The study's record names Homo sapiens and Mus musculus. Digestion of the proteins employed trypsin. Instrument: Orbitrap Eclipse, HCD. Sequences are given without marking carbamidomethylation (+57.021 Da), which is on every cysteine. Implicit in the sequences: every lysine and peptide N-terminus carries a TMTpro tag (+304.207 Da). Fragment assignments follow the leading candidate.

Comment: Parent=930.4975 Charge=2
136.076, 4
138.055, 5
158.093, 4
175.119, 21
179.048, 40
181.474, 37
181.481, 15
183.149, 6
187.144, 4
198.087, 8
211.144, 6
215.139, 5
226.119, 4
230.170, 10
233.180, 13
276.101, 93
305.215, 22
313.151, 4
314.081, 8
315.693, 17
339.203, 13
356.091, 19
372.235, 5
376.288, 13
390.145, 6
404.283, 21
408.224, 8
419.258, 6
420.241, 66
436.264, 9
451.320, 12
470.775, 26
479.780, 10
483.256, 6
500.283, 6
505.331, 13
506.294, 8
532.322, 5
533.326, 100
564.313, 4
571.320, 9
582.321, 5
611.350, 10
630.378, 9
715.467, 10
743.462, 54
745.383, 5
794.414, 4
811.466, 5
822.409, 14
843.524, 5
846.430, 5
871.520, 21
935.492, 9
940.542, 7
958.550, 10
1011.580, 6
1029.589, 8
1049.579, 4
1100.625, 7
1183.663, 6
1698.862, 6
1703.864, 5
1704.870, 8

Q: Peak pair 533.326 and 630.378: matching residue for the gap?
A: The gap amounts to 97.052; the matching residue is proline (P) at residue mass 97.053.

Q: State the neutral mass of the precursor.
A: Result 1858.980 Da; calc: (m/z − 1.00728) × 2.

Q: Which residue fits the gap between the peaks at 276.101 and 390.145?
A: Observed difference: 114.044. Matching residue: asparagine (N). Residue mass: 114.043.

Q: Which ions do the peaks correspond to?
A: 179.048 -> y1; 276.101 -> y2; 390.145 -> y3; 420.241 -> b1; 533.326 -> b2; 630.378 -> b3; 743.462 -> b4; 871.520 -> b5; 958.550 -> b6; 1029.589 -> b7; 1100.625 -> b8; 940.542 -> b6-H2O; 1011.580 -> b7-H2O; 1183.663 -> b9-H2O; 505.331 -> a2; 715.467 -> a4; 843.524 -> a5; 183.149 -> int(IP-CO); 187.144 -> int(TL-CO); 211.144 -> int(IP); 215.139 -> int(TL); 339.203 -> int(PLQ); 305.215 -> whole tag

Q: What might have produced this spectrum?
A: DIPLQSAATLGVNPC
Match probability: 0.99

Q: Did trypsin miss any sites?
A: None.

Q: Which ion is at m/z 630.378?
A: m/z 630.378 is due to b3, that is, the first 3 residues (DIP), charge 1+.